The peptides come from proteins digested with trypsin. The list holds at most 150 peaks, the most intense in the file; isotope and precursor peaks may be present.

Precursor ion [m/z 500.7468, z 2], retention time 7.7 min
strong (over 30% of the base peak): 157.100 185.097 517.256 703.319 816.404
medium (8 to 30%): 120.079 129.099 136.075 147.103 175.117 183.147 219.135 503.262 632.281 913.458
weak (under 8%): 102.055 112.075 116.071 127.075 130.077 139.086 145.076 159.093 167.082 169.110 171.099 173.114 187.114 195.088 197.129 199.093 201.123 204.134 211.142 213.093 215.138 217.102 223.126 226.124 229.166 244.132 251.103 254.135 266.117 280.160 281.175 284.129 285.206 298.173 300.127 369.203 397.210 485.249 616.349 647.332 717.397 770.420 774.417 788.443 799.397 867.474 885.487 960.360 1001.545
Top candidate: SPIADPNMR [near certain]
Modifications: none | Elemental formula: C41H69N13O14S | Matched intensity: 46% | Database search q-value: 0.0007 | Precursor neutral mass: 999.479 Da | Residues the ladder does not order: P6-M8
Peak annotations: 157.100: a2 | 167.082: b2-H2O | 175.117: y1 | 211.142: internal PI | 298.173: b3 | 397.210: internal PIAD | 517.256: y4 | 632.281: y5 | 703.319: y6 | 816.404: y7 | 913.458: y8